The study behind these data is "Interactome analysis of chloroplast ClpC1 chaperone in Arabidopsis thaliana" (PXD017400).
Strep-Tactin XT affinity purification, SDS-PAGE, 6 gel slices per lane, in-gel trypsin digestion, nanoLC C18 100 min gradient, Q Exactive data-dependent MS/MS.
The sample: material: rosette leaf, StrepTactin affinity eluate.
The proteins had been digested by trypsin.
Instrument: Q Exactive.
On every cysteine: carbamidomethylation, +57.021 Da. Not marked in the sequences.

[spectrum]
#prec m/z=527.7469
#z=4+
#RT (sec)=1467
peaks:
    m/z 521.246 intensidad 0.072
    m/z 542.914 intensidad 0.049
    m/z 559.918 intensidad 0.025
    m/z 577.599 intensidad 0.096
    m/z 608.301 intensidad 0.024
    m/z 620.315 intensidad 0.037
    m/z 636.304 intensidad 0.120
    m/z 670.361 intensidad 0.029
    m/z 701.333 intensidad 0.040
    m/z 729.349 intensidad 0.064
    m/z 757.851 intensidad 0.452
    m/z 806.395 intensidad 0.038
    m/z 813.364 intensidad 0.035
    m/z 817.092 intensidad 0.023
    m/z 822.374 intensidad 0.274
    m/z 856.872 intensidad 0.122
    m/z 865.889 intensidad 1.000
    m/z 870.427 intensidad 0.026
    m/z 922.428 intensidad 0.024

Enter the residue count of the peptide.
18 residues long.

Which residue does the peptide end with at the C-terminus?
Arginine, R.

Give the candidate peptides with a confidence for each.
* YTISEGGEGHRDWVSCVR (99%)

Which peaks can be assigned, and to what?
865.889 y15^2, 757.851 y13^2, 822.374 y14^2, 856.872 y15-H2O^2, 636.304 y10^2, 577.599 y15^3, 521.246 y4, 729.349 y12^2, 806.395 y6, 620.315 y5, 813.364 y14-H2O^2, 922.428 y16^2

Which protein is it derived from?
Small ribosomal subunit protein RACK1z (RACK1A, O24456), residues 140 to 157.